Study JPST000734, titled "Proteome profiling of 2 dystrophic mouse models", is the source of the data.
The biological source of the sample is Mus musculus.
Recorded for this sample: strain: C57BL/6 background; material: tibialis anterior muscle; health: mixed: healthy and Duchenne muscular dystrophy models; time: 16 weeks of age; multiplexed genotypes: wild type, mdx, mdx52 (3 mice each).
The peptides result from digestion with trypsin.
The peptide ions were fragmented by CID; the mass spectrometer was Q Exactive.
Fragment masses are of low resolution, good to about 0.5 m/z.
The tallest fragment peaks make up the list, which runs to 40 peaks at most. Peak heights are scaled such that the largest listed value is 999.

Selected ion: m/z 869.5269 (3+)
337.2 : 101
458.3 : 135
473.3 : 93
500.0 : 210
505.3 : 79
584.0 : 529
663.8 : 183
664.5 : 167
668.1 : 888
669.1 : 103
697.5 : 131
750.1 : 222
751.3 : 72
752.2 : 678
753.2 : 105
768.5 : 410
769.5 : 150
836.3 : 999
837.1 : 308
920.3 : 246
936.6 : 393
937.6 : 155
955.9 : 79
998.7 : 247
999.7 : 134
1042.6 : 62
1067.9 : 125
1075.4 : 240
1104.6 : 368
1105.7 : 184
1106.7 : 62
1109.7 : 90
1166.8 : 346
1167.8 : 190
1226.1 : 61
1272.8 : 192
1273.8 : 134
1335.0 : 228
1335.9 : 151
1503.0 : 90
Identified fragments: 473.3 y2; 998.7 y5; 500.0 y5++; 1166.8 y7; 584.0 y7++; 1335.0 y9; 668.1 y9++; 1503.0 y11; 752.2 y11++; 836.3 y13++; 920.3 y15++; 955.9 y16++; 1075.4 y19++; 458.3 b1; 697.5 b4; 768.5 b5; 936.6 b7; 1104.6 b9; 1272.8 b11; 1067.9 b18++; 937.6 b7 M+1; 999.7 y5 M+1; 1105.7 b9 M+1; 1167.8 y7 M+1; 1273.8 b11 M+1; 1335.9 y9 M+1
Match: (+229.16)-K(+100.02)PAAAPAPAPAPAPAPAK(+229.16)PK(+229.16)
Match probability: 90%
PTMs: a TMT 6/10/11-plex tag on the N-terminus, succinylation on K1, a TMT 6/10/11-plex tag on K18 and a TMT 6/10/11-plex tag on K20; Chemical formula: C113[13C]12H203N26[15N]3O30; Monoisotopic mass: 2605.5564 Da; Mass error: +0.9 ppm; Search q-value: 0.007; Protein match: Myosin light chain 1/3, skeletal muscle isoform (Myl1, P05977); Protein positions: 9-28; Measured neutral mass: 2605.559 Da; Order not fixed by the main ion series: P2-A4, P6-A7, P8-A9, P10-A11, P12-A13, P14-A15, P16-K18, P19-K20